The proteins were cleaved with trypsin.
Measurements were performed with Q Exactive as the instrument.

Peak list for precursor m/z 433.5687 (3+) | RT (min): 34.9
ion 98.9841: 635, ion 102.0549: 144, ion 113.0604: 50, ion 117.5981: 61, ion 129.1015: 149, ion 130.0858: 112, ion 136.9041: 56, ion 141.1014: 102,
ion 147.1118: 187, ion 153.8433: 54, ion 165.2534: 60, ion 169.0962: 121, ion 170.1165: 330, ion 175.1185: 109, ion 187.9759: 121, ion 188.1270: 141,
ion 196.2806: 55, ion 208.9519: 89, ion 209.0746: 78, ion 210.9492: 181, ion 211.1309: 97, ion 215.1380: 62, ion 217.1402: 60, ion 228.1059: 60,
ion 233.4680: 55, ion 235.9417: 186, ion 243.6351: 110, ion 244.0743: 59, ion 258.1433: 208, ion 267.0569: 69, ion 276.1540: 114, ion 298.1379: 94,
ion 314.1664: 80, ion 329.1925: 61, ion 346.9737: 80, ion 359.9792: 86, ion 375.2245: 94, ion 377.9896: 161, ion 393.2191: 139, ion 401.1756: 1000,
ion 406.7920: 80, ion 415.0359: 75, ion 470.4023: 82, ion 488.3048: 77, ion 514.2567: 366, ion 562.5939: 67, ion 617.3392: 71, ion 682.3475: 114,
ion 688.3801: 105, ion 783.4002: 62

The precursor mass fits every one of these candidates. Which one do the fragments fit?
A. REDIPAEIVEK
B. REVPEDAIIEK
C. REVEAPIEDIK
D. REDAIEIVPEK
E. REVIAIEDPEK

Answer: A, REDIPAEIVEK.

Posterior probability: 99%
Assignments: 102.0549 = Imm-E, 129.1015 = y1-H2O, 130.0858 = y1-NH3, 147.1118 = y1, 258.1433 = y2-H2O, 276.1540 = y2, 298.1379 = int. PAE, 314.1664 = int. AEI, 375.2245 = y3, 393.2191 = y7++, 401.1756 = b3, 488.3048 = y4, 514.2567 = b4, 617.3392 = y5, 682.3475 = b6, 688.3801 = y6